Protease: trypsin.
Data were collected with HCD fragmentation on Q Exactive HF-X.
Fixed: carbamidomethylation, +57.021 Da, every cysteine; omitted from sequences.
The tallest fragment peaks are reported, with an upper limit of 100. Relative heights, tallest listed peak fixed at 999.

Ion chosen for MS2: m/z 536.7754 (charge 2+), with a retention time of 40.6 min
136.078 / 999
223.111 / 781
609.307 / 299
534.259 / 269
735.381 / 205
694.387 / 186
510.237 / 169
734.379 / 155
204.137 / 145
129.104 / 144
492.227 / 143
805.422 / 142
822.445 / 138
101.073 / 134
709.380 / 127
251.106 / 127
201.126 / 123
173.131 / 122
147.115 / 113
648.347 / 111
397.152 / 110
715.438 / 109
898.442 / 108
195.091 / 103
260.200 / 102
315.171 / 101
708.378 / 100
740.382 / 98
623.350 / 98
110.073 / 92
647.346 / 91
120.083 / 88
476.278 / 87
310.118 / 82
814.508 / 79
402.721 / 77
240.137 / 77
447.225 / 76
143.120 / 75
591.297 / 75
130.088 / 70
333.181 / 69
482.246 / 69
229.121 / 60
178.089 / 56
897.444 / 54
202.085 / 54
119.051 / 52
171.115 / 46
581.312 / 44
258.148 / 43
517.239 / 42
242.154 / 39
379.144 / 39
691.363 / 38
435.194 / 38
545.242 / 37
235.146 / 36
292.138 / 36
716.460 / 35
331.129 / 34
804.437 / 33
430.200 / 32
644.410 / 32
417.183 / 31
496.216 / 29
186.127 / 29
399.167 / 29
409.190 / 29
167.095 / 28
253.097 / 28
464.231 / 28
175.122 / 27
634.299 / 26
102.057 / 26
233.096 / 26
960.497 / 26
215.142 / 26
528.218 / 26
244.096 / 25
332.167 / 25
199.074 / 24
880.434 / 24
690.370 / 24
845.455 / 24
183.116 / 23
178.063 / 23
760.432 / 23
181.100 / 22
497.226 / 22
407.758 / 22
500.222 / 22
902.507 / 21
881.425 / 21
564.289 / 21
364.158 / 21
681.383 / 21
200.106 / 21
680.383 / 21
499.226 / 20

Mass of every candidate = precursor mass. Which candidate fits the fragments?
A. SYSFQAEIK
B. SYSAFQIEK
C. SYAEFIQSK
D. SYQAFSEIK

The answer is D, SYQAFSEIK. Ion types: b and y; matched: 4 for A, 3 for B, 3 for C and 7 for D.

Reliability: 99%
Matched peaks: 101.073 = imm. Q, 102.057 = imm. E, 120.083 = imm. F, 129.104 = y1-H2O, 130.088 = y1-NH3, 136.078 = imm. Y, 147.115 = y1, 223.111 = a2, 233.096 = b2-H2O, 251.106 = b2, 260.200 = y2, 364.158 = int(FSE), 402.721 = y7-H2O++, 435.194 = int(AFSE), 476.278 = y4, 623.350 = y5, 694.387 = y6, 804.437 = y7-H2O, 805.422 = y7-NH3, 822.445 = y7
Probably co-isolated: GHDSIVVYSISNEGK [z=3] - 195.091 = b2, 204.137 = y2, 310.118 = b3, 333.181 = y3, 397.152 = b4, 447.225 = y4, 510.237 = b5, 534.259 = y5, 609.307 = b6, 647.346 = y6, 708.378 = b7, 734.379 = y7, 897.444 = y8